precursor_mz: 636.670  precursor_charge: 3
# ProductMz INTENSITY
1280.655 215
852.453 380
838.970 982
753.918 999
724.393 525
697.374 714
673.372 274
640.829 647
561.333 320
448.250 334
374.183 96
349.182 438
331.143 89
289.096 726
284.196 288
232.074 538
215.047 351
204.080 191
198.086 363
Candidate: AC[+57.0215]GILLGENKQYLVSSR
Match probability: 99%
Modified residues: carbamidomethylation on C2
Formula: C82H138N24O26S
Matched intensity: 87%
Protein: Chemotaxis protein methyltransferase Cher2 (cheR2, Q88ER1)
Protein's organism: Pseudomonas putida
Residues the ladder does not order: A1-C2, G7-K10, S15-R17
Annotation:
| m/z | ion |
|---|---|
| 204.080 | a2 |
| 232.074 | b2 |
| 284.196 | int GIL |
| 289.096 | b3 |
| 331.143 | int C[+57.0215]GI |
| 349.182 | y3 |
| 448.250 | y4 |
| 561.333 | y5 |
| 640.829 | y11^2 |
| 697.374 | y12^2 |
| 724.393 | y6 |
| 753.918 | y13^2 |
| 838.970 | y15^2 |
| 852.453 | y7 |
| 1280.655 | y11 |

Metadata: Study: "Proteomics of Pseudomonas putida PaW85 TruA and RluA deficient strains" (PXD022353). The origin of the sample is Pseudomonas putida KT2440. Sample details: strain: PaW85 (KT2440 isogenic); material: whole cells; genotype: wild type; medium: M9 glucose + casamino acids; time: mid-log phase. Protease for the digest: trypsin. Source instrument: LTQ Orbitrap XL.